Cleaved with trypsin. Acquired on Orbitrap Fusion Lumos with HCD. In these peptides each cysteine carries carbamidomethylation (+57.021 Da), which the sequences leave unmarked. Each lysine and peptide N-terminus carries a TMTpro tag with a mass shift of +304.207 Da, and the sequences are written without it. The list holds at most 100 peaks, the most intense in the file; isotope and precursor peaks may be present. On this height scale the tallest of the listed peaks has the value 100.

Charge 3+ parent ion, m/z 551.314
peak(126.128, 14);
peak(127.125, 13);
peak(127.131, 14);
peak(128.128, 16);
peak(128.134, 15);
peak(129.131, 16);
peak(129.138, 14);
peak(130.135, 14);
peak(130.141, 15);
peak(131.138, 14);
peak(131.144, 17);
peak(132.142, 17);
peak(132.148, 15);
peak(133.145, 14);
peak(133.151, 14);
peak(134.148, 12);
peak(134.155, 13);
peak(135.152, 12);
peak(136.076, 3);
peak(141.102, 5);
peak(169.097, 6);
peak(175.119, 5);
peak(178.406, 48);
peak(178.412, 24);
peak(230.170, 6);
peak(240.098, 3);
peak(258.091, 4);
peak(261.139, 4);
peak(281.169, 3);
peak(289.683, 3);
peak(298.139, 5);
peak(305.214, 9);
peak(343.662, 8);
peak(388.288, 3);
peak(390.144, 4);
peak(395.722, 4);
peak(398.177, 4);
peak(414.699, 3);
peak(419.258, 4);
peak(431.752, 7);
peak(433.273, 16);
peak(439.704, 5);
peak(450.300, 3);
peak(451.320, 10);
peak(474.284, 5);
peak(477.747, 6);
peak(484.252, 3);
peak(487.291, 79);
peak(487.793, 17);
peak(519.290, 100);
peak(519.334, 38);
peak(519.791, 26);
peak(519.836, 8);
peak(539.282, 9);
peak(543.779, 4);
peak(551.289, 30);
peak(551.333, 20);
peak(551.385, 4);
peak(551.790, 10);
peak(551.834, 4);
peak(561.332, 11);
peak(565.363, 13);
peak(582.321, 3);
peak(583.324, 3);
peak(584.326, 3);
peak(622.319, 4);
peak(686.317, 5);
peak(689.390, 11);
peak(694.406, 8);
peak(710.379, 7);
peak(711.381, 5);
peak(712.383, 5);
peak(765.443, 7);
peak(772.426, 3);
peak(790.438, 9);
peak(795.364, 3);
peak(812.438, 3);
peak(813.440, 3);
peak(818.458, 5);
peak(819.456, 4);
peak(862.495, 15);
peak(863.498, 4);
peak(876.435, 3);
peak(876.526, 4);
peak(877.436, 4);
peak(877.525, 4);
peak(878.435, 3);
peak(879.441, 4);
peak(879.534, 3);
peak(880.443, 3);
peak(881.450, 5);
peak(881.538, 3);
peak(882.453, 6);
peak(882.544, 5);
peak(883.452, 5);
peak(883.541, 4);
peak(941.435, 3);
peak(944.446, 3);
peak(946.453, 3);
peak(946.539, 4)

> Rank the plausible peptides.
QQQTPAENK, probability 99%

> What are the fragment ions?
132.142 -> reporter | 131.144 -> reporter | 129.131 -> reporter | 128.128 -> reporter | 433.273 -> b1 | 130.141 -> reporter | 862.495 -> y5 | 132.148 -> reporter | 128.134 -> reporter | 127.131 -> reporter | 133.145 -> reporter | 131.138 -> reporter | 130.135 -> reporter | 129.138 -> reporter | 133.151 -> reporter | 126.128 -> reporter | 127.125 -> reporter | 134.155 -> reporter | 565.363 -> y2 | 134.148 -> reporter | 135.152 -> reporter | 689.390 -> b3 | 561.332 -> b2 | 451.320 -> y1 | 790.438 -> b4 | 305.214 -> cleaved tag | 694.406 -> y3 | 431.752 -> y5 2+ | 765.443 -> y4 | 863.498 -> y5 isotope | 772.426 -> b4-H2O

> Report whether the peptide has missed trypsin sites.
Missed cleavages: none.

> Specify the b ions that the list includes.
b1, b2, b3 and b4.

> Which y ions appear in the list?
y1, y2, y3, y4 and y5.